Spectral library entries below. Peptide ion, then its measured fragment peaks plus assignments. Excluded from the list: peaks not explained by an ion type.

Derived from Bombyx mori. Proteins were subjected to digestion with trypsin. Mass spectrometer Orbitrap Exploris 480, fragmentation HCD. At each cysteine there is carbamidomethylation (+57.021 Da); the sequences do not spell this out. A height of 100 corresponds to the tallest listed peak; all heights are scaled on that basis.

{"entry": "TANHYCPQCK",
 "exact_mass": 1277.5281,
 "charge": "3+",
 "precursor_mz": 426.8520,
 "peak_list": [[133.044,36,"C(cam) immonium"],[136.077,91,"Y immonium"],[145.098,100,"a2+"],[147.114,75,"y1+"],[173.093,21,"b2+"],[266.635,11,"y4++"],[289.134,10,"y2-H2O+"],[307.146,68,"y2+"],[323.150,22,"int(ANH)"],[386.153,14,"int(CPQ)"],[415.175,12,"int(NHY)"],[417.195,9,"y3-H2O+"],[418.181,22,"y3-NH3+"],[496.711,21,"y7++"],[532.258,77,"y4+"],[575.207,12,"int(NHYC)"],[580.743,10,"y9-NH3++"],[692.287,25,"y5+"],[855.348,28,"y6+"]]}
Conf.: 0.99